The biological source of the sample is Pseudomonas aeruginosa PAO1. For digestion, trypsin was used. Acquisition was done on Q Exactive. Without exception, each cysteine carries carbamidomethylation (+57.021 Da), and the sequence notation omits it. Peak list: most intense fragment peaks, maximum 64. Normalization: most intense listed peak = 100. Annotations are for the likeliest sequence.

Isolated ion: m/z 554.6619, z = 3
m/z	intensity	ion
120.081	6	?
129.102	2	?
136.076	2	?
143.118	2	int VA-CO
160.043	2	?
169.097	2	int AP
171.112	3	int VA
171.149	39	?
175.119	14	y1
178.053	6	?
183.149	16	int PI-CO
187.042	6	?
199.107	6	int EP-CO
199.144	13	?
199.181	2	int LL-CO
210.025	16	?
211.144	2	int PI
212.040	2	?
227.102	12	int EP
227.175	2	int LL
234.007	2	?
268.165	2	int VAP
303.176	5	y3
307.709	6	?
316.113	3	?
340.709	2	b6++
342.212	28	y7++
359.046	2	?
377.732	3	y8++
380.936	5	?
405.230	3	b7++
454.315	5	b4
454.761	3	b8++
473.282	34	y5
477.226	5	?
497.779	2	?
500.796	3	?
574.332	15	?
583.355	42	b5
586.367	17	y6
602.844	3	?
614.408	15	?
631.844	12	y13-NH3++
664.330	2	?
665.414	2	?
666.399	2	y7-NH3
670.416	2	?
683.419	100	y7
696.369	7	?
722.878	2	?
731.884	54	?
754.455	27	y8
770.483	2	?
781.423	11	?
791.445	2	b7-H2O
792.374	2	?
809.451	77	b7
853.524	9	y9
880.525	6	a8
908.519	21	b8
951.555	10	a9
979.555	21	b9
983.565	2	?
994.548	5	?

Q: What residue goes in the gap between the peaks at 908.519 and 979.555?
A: Spacing 71.036 -> alanine (A), residue mass 71.037.

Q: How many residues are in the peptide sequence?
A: Peptide length = 16 residues.

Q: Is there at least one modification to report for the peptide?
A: No modification to report.

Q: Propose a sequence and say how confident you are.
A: {"RLLAEPEVAPIGLGAR": "99%"}

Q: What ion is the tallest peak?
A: m/z 683.419 is y7: the last 7 residues (PIGLGAR), charge 1+.